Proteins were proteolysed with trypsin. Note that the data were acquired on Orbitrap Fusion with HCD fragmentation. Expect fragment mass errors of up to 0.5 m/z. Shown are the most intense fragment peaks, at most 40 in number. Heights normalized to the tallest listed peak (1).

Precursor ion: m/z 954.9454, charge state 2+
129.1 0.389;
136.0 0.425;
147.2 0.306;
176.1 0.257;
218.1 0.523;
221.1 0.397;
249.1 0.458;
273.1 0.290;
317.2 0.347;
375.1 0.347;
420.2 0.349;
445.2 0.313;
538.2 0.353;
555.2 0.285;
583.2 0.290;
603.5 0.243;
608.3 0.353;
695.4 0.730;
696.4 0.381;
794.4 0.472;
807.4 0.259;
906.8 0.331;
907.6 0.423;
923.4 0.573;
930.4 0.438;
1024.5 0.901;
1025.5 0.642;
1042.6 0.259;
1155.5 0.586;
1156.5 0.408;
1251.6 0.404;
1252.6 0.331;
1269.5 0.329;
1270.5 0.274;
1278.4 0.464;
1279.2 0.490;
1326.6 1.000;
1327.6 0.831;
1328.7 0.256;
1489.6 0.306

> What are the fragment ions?
ion	m/z
y1	147.2
y2	218.1
y3	317.2
y4	445.2
y5	608.3
y6	695.4
y7	794.4
y8	923.4
y9	1024.5
y10	1155.5
y11	1269.5
y12	1326.6
y13	1489.6
b2	249.1
b4	420.2
b5	583.2
y1-H2O	129.1
a2	221.1
a5	555.2
immonium Y	136.0
y6 isotope	696.4
y9 isotope	1025.5
y10 isotope	1156.5
y11 isotope	1270.5
y12 isotope	1327.6

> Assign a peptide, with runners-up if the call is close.
FTGNYGNMTEVSYQVAK
Estimated confidence: 99%

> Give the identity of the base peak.
m/z: 1326.6 | Ion: y12 | Description: the last 12 residues (GNMTEVSYQVAK), charge 1+

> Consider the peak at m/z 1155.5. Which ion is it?
The signal at m/z 1155.5 is annotated y10: the last 10 residues (MTEVSYQVAK), charge 1+.

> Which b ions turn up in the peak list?
b2, b4 and b5.

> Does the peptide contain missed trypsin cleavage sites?
None.